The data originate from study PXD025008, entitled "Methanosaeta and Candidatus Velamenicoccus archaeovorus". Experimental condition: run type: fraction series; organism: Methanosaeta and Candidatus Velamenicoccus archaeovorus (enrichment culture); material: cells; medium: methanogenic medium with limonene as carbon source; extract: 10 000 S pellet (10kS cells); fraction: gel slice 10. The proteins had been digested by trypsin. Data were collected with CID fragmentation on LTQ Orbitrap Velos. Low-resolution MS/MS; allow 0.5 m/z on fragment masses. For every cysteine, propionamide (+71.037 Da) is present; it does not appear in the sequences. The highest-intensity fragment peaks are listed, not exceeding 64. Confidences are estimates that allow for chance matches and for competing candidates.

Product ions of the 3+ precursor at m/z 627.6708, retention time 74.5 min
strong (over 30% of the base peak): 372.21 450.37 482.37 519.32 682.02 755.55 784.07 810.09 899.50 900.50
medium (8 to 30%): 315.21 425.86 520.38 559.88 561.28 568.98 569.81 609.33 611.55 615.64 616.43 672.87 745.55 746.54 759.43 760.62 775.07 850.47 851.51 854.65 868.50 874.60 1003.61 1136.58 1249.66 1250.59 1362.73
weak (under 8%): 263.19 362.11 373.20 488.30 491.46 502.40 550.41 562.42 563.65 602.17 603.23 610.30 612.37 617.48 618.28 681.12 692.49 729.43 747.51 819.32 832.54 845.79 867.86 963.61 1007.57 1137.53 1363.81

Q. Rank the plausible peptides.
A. VYVGTTGSLEEILFGPAK (very high)

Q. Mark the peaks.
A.
| m/z | ion |
|---|---|
| 315.21 | y3 |
| 372.21 | y4 |
| 519.32 | y5 |
| 745.55 | y7 |
| 874.60 | y8 |
| 1003.61 | y9 |
| 760.62 | y15++ |
| 810.09 | y16++ |
| 263.19 | b2 |
| 362.11 | b3 |
| 1007.57 | b10 |
| 1136.58 | b11 |
| 568.98 | b11++ |
| 1249.66 | b12 |
| 1362.73 | b13 |
| 682.02 | b13++ |
| 755.55 | b14++ |
| 784.07 | b15++ |
| 832.54 | b16++ |
| 559.88 | b11-H2O++ |
| 775.07 | b15-H2O++ |
| 373.20 | y4 isotope |
| 746.54 | y7 isotope |
| 1137.53 | b11 isotope |
| 1250.59 | b12 isotope |
| 1363.81 | b13 isotope |